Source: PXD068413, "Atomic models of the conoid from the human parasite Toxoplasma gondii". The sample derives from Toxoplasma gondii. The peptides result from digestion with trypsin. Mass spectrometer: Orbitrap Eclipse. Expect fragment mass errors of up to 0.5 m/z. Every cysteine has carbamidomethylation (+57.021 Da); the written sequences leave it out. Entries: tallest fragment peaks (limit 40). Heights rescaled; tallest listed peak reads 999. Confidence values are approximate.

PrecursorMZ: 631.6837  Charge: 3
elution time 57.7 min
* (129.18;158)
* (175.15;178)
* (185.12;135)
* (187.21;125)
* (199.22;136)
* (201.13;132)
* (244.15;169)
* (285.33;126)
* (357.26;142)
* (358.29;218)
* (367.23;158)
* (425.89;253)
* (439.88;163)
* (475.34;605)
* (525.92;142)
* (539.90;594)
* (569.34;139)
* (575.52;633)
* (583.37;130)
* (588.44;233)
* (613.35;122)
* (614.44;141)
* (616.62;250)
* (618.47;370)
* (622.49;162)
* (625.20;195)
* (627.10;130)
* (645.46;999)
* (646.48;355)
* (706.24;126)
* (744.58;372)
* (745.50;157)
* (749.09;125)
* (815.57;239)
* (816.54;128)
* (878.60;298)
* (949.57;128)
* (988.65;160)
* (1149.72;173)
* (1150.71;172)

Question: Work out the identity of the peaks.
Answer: 129.18 -> a1, 175.15 -> y1, 285.33 -> y2-H2O, 357.26 -> y3-NH3, 358.29 -> b7²⁺, 367.23 -> b3, 439.88 -> b8²⁺, 475.34 -> y4, 539.90 -> b10²⁺, 575.52 -> b11²⁺, 588.44 -> y5, 618.47 -> b6, 625.20 -> b12²⁺, 645.46 -> y6, 646.48 -> y6 isotope, 744.58 -> y7, 745.50 -> y7 isotope, 815.57 -> y8, 816.54 -> y8 isotope, 878.60 -> b8, 949.57 -> b9, 1149.72 -> b11

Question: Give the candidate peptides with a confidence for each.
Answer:
  RPLPPGPYAEAVGLTAQR [secure, 99%]

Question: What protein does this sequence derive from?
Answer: Non-specific serine/threonine protein kinase (TGME49_313900, S8GBZ5), residues 374 to 391.

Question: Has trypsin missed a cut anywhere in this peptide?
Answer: Count: 0.

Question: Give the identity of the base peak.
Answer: Ion: y6. m/z: 645.46. Corresponds to the last 6 residues (GLTAQR), charge 1+.

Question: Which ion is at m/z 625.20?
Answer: mz=625.20; ion=b12²⁺; description=the first 12 residues (RPLPPGPYAEAV), charge 2+